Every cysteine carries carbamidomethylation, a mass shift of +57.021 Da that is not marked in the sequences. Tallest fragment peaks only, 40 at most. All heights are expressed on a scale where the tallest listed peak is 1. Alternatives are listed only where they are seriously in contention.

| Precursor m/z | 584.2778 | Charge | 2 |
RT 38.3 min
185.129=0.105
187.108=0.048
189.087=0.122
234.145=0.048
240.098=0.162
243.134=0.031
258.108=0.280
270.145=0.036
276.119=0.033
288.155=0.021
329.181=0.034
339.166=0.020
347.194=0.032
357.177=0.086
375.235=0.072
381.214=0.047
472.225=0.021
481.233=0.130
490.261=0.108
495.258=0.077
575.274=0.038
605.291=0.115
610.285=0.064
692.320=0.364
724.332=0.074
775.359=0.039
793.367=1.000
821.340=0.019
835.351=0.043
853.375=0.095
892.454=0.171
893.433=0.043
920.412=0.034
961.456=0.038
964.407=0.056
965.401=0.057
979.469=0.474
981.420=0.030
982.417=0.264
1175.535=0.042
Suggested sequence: STSVTSDN(+0.98)LSR
Confidence: 99%
Modified residues: deamidation on N8 | Formula: C45H78N14O22 | Calculated mass: 1166.5415 Da | Intensity explained: 66% | Protein: Microtubule-associated protein RP/EB family member 1 (MAPRE1, Q15691) | Protein positions: 7-17 | Protein's organism: Homo sapiens | Observed mass: 1166.541 Da
Annotation: 375.235 y3 | 490.261 y4 | 605.291 y5 | 692.320 y6 | 793.367 y7 | 979.469 y9 | 189.087 b2 | 276.119 b3 | 775.359 y7-H2O | 961.456 y9-H2O | 481.233 y9-H2O^2+ | 258.108 b3-H2O | 357.177 b4-H2O | 575.274 prec-H2O^2+ | 187.108 int. SV | 270.145 int. TSV-H2O | 288.155 int. TSV

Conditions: Sample organism: Homo sapiens. Conditions of this sample: run type: fraction series; material: cell lysate tryptic digest; method: 2D SCX-RP UHPLC-MS/MS, long gradients; fraction: SCX 10 mM salt step. Fragmentation type: HCD.